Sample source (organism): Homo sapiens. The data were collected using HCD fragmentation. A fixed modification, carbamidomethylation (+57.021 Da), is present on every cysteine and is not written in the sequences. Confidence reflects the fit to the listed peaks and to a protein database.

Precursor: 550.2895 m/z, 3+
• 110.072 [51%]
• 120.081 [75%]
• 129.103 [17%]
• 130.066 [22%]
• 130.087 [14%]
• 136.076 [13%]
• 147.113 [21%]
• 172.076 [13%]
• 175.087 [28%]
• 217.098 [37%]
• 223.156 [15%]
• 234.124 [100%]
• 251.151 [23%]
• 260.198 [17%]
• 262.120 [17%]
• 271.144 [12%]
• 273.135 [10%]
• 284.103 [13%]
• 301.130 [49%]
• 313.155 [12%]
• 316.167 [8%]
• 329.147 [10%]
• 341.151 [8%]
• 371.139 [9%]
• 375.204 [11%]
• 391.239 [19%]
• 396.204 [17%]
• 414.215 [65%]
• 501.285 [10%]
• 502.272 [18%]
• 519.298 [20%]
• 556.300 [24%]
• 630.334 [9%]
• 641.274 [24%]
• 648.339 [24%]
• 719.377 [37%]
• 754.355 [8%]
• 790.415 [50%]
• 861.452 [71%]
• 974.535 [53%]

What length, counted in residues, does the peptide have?
It contains 14 residues.

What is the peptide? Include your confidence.
NFLYHLAAAEQMLK, probability 0.99

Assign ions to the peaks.
H immonium at 110.072 | F immonium at 120.081 | y1-H2O+ at 129.103 | y1-NH3+ at 130.087 | Y immonium at 136.076 | y1+ at 147.113 | internal HL-CO at 223.156 | a2+ at 234.124 | internal HL at 251.151 | y2+ at 260.198 | b2+ at 262.120 | internal YH-CO at 273.135 | internal YH at 301.130 | internal AEQ at 329.147 | b3+ at 375.204 | y3+ at 391.239 | internal LYH at 414.215 | y4-H2O+ at 501.285 | y4-NH3+ at 502.272 | y4+ at 519.298 | y10++ at 556.300 | y5-H2O+ at 630.334 | y5+ at 648.339 | y6+ at 719.377 | y7+ at 790.415 | y8+ at 861.452 | y9+ at 974.535

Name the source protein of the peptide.
DENN domain-containing protein 10 (DENND10, Q8TCE6), residues 343 to 356 (other genes whose proteins hold it: 1).

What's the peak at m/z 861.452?
For m/z 861.452, the assignment is y8+: the last 8 residues (AAAEQMLK), charge 1+.